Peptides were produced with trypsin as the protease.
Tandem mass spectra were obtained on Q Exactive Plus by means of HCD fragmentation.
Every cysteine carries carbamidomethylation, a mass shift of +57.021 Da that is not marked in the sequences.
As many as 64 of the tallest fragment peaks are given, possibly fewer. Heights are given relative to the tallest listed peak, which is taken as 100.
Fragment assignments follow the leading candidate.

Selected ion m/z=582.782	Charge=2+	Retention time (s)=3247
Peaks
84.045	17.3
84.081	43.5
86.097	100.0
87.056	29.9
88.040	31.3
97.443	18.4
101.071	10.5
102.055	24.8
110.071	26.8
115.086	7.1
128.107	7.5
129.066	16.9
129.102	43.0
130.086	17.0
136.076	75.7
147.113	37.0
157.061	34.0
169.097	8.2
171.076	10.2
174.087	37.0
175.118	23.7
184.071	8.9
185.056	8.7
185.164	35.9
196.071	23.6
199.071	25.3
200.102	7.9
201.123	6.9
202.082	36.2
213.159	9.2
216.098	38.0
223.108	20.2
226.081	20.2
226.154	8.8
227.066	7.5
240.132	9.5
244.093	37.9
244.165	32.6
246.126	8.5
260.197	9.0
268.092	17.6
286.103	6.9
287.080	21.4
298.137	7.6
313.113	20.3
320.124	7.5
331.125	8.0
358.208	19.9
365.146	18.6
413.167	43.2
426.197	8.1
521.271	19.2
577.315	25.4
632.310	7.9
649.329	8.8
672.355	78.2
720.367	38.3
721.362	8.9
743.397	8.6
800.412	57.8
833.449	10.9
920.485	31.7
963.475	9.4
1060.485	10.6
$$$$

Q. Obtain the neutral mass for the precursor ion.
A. Taking the proton mass 1.00728 off the m/z and then multiplying by 2 gives 1163.549 Da.

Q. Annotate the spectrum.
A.
ion	m/z
y1	147.113
y2	260.197
y6	672.355
y7	743.397
y8	800.412
y9	963.475
b2	202.082
b3	365.146
y1-H2O	129.102
y1-NH3	130.086
b2-H2O	184.071
b2-NH3	185.056
a1	87.056
a2	174.087
APA internal	240.132
PAE internal	298.137
PAED internal	413.167
imm. E-H2O	84.045
imm. K-NH3	84.081
imm. L/I	86.097
imm. D	88.040
imm. E	102.055
imm. Y	136.076

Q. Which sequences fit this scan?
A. NSYGAPAEDIK (0.99)